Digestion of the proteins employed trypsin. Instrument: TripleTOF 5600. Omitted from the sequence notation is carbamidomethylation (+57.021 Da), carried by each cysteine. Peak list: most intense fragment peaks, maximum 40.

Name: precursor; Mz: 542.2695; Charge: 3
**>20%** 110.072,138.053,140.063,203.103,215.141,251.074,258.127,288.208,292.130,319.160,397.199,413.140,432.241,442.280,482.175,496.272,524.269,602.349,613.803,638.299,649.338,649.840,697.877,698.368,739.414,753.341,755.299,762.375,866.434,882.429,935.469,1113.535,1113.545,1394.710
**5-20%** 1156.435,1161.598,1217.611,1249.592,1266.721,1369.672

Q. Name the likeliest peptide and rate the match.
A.
- ETPAIDVCHGLLGDK | 99%

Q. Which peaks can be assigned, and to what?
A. 319.160 is y3; 432.241 is y4; 602.349 is y6; 739.414 is y7; 1113.535 is y10; 613.803 is y11++; 649.338 is y12++; 1394.710 is y13; 882.429 is y8-NH3; 203.103 is a2; 496.272 is internal-PAIDV; 110.072 is Imm-H

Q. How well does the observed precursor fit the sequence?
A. Error in ppm: -3.7 (calculated m/z 542.2715).

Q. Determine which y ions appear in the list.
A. y3, y4, y6, y7, y10, y11, y12 and y13.